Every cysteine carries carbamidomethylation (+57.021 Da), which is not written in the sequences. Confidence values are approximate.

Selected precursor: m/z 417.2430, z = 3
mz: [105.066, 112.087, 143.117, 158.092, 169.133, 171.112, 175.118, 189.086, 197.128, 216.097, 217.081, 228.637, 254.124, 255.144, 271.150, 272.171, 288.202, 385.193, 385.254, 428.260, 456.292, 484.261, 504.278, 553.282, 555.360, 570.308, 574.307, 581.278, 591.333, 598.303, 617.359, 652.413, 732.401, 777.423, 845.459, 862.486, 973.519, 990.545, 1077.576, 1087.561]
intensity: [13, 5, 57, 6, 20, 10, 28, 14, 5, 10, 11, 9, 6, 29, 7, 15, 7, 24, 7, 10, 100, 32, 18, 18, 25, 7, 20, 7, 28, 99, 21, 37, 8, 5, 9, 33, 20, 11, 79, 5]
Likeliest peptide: NRNVNPVALPR (confidence 99%)
Elemental formula: C53H92N20O15; Calculated mass: 1248.7051 Da; Mass error: +1.7 ppm; Backbone bonds with an ion: 9 of 10; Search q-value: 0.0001; Organism: Homo sapiens; Measured neutral mass: 1248.707 Da
Ion assignments:
- 112.087: imm R-NH3
- 143.117: VA-CO internal
- 158.092: y1-NH3
- 169.133: PV-CO internal
- 171.112: VA internal
- 175.118: y1
- 197.128: PV internal
- 254.124: b2-NH3
- 255.144: y2-NH3
- 271.150: b2
- 272.171: y2
- 385.193: b3
- 385.254: y3
- 456.292: y4
- 484.261: b4
- 555.360: y5
- 570.308: a5
- 581.278: b5-NH3
- 598.303: b5
- 652.413: y6

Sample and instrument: The analysed material came from Homo sapiens. Experimental condition: strain: peripheral blood mononuclear cells; material: whole cell lysate; extract: affinity pull-down on immobilised UNC0965 (biotinylated UNC0638). Digested with trypsin. The measurements were made on Q Exactive. Note that fragments of known charge are reported as if singly charged.